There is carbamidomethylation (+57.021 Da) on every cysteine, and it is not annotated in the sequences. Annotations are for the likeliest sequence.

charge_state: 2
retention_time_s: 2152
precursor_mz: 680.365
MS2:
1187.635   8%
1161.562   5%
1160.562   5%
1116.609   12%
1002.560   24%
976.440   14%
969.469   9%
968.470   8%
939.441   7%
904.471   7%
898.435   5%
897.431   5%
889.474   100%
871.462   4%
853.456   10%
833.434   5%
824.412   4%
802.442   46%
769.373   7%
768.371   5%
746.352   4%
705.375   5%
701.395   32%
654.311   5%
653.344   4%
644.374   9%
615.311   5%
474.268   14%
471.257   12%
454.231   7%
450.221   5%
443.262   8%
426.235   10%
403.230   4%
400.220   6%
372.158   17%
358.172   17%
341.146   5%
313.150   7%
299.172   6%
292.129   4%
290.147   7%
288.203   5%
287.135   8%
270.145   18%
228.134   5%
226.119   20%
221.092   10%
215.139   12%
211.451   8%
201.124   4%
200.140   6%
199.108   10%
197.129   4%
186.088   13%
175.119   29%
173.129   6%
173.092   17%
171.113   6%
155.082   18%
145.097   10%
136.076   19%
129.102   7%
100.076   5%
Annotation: y(1) at 175.119, y(2) at 290.147, y(3) at 403.230, y(4) at 474.268, y(6) at 644.374, y(7) at 701.395, y(8) at 802.442, y(9) at 889.474, y(10) at 1002.560, y(11) at 1116.609, y(12) at 1187.635, b(2) at 173.092, b(4) at 358.172, b(5) at 471.257, y(9)-H2O at 871.462, b(2)-H2O at 155.082, b(3)-H2O at 226.119, b(4)-NH3 at 341.146, b(5)-NH3 at 454.231, a(2) at 145.097, a(5) at 443.262, int GI at 171.113, int LS-CO at 173.129, int AN at 186.088, int NL-CO at 200.140, int LS at 201.124, int NL at 228.134, int TAN at 287.135, int ANL at 299.172, int TANL at 400.220
Candidate sequences:
#1 ATANLSTGGIAIDR (99%)
Mods: none | Formula: C56H98N18O21 | Monoisotopic mass: 1358.7154 Da | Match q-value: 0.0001 | From protein: Cyanophycin synthetase (cphA, P73833) | Protein positions: 391-404 | Measured neutral mass: 1358.715 Da | Stretches of unproven order: A1-T2, G9-I10

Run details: Sample origin: Synechocystis sp. PCC 6803 substr. GT-I. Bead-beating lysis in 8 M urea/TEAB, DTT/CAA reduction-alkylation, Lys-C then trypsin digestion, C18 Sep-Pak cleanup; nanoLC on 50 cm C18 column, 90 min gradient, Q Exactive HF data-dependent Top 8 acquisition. Conditions of this sample: strain: PCC 6803 substrain GT-I; material: cells; medium: BG-11; setting: turbidostat photobioreactor, artificial day-night light regime, 7% CO2. Protease: trypsin. Spectra were acquired by HCD fragmentation; the instrument was Q Exactive HF.